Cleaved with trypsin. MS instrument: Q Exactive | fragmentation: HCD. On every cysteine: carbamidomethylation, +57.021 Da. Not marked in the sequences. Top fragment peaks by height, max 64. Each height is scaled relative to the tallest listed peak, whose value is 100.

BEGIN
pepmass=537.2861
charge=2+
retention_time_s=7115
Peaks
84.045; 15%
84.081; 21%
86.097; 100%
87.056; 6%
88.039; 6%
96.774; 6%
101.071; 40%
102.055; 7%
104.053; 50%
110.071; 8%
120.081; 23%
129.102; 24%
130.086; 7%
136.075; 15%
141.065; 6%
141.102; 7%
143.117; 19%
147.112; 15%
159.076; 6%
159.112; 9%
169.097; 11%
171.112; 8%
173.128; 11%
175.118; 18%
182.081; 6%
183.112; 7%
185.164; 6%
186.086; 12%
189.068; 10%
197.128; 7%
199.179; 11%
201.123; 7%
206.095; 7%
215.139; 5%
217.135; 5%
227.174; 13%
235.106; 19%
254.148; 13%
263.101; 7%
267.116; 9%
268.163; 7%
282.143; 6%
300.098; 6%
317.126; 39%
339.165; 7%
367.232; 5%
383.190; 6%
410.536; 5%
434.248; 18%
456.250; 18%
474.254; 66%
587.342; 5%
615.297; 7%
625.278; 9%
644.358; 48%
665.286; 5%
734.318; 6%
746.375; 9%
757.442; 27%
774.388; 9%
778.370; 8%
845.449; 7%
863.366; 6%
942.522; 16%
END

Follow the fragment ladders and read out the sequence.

The precursor has m/z 537.2861 and charge 2+, which gives a neutral mass of 1072.558 Da.

y series (read from the C-terminus; start 19.018, water plus a proton):
y1 147.112: +128.094 = K
y(n) 474.254: +327.142 = unidentified residues
y(n) 587.342: +113.088 = L/I
y(n) 644.358: +57.016 = G
y(n) 757.442: +113.084 = L/I
y(n) 942.522: +185.080 = tentatively A + N, or G + Q, order unknown
End of the y ladder to MH+: 131.04 = M

The b ions, taken from the N-terminus, build up from a proton (1.007):
b2 189.068: +188.061 = tentatively G + M, or S + T, order unknown
b3 317.126: +128.058 = Q

From b 189.068, y 942.522 and the neutral mass: 57.02 = G

Reading, N- to C-terminus: MGQLGL<gap 327.142>K (unresolved stretches are given as masses). L stands for leucine or isoleucine, which have the same mass.

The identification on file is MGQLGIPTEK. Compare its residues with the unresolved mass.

PTE weighs 327.143, for the gap of 327.142.
Total: 1072.559 Da calculated, 1072.558 Da from the precursor.

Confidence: firm
Peak identities: immonium E-18 at 84.045, immonium K-17 at 84.081, immonium L/I at 86.097, immonium Q at 101.071, immonium E at 102.055, immonium M at 104.053, y1-18 at 129.102, y1-17 at 130.086, LG-28 internal at 143.117, y1 at 147.112, LG internal at 171.112, GQ internal at 186.086, b2 at 189.068, GIP internal at 268.163, b3-17 at 300.098, b3 at 317.126, y8-18^2 at 434.248, y4 at 474.254, y5 at 587.342, y6 at 644.358, y7 at 757.442, y9 at 942.522